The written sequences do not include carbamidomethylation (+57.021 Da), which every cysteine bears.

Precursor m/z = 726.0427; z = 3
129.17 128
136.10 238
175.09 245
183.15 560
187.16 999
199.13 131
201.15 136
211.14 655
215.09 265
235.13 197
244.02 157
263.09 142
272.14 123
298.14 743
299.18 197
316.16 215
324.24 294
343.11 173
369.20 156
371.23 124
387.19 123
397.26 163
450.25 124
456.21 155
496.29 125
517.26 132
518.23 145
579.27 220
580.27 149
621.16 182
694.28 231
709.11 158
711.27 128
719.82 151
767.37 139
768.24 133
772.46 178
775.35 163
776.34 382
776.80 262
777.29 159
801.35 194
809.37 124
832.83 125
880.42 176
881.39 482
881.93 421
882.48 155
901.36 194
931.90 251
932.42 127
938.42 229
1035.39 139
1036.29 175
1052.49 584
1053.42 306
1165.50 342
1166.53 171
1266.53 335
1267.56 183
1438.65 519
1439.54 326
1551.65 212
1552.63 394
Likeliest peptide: TITVPILGDTLNEDDEKFR, 99%
Precursor error: +0.2 ppm
Intensity explained: 54%
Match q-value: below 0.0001
Protein's organism: Trichodesmium erythraeum
Neutral mass: 2175.106 Da
Annotated peaks:
y1 +R: 175.09
y3 +KF: 450.25
y4 +E: 579.27
y5 +D: 694.28
y6 +D: 809.37
y7 +E: 938.42
y8 +N: 1052.49
y9 +L: 1165.50
y10 +T: 1266.53
y12 +GD: 1438.65
y12 2+: 719.82
y13 +L: 1551.65
y13 2+: 776.34
y14 2+ +I: 832.83
y15 2+ +P: 881.39
y16 3+ +V: 621.16
b2 +TI: 215.09
b3 +T: 316.16
b9 2+: 456.21
y8-NH3: 1035.39
b3-H2O: 298.14
b4-H2O: 397.26
a2: 187.16
a4: 387.19
y13-H2O 2+ or a8: 767.37
y8 isotope: 1053.42
y9 isotope: 1166.53
y10 isotope: 1267.56
y12 isotope: 1439.54

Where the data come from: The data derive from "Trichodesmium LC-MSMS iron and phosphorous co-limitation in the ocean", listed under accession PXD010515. The sample was obtained from Trichodesmium erythraeum IMS101. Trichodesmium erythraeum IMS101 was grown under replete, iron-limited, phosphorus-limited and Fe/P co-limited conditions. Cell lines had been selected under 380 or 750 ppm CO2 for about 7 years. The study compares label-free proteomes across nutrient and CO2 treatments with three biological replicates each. Recorded for this sample: strain: IMS101. The digest was prepared with trypsin. The instrument used was Orbitrap Fusion. Expect fragment mass errors of up to 0.5 m/z.